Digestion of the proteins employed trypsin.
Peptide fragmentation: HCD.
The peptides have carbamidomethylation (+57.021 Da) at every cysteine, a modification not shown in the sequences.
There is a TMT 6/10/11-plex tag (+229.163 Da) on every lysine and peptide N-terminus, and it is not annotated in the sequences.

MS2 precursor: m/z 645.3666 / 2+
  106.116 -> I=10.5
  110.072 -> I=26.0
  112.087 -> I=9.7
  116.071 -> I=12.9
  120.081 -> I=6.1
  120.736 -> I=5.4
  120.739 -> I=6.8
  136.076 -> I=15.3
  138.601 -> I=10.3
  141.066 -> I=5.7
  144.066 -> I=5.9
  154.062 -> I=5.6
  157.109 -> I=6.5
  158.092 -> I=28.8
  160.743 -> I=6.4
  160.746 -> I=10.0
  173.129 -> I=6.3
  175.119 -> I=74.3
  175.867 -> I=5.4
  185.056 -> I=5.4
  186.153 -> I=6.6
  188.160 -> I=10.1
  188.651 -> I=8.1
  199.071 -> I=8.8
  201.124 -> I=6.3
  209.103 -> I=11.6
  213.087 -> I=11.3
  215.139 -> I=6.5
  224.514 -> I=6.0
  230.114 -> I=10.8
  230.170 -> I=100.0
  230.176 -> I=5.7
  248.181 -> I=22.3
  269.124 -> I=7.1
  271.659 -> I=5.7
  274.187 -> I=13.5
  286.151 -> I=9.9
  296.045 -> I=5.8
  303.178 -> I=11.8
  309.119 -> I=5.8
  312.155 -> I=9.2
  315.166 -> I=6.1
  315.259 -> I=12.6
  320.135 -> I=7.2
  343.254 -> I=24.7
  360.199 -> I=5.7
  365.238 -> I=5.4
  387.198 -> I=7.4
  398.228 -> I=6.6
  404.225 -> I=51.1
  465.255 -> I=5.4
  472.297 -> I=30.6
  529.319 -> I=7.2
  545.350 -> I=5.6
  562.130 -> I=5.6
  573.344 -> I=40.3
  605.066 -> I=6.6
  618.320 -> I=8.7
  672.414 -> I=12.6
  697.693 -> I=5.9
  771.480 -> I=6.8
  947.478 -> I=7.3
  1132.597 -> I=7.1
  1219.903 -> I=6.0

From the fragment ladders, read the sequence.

For precursor m/z 645.3666 and charge 2+: neutral mass 1288.719 Da.

From the C-terminus, the y series, with water plus one proton (19.018) as its origin:
y1 175.119: +156.101 = R
y2 303.178: +128.059 = Q
y3 404.225: +101.047 = T
y5 618.320: +214.095 = a gap consistent with D + V
y(n) 947.478: +329.158 = a gap of unknown composition
Step from the last y ion to MH+: 342.25 = L/I with the terminal +229.16

b ions read from the N-terminal end; the starting point is a proton (1.007):
b1 343.254: +342.247 = L/I with the terminal +229.16
b2 472.297: +129.043 = E
b3 573.344: +101.047 = T
b4 672.414: +99.070 = V
b5 771.480: +99.066 = V

From b 771.480, y 404.225 and the neutral mass: 115.03 = D

So the match is LETVVDTQR, and its mass works out to 1288.719 Da. These steps cannot tell L from I.

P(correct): 99%
Assignments:
| m/z | ion |
|---|---|
| 175.119 | y1 +R |
| 303.178 | y2 +Q |
| 404.225 | y3 +T |
| 618.320 | y5 +VD |
| 947.478 | y8 +ETV |
| 343.254 | b1 +L |
| 472.297 | b2 +E |
| 573.344 | b3 +T |
| 672.414 | b4 +V |
| 771.480 | b5 +V |
| 157.109 | y1-H2O |
| 158.092 | y1-NH3 |
| 286.151 | y2-NH3 |
| 387.198 | y3-NH3 |
| 315.259 | a1 |
| 545.350 | a3 |
| 173.129 | int(TV-CO) |
| 201.124 | int(TV) |
| 230.114 | int(TQ) |
| 112.087 | R-NH3 immonium |
| 230.170 | intact tag |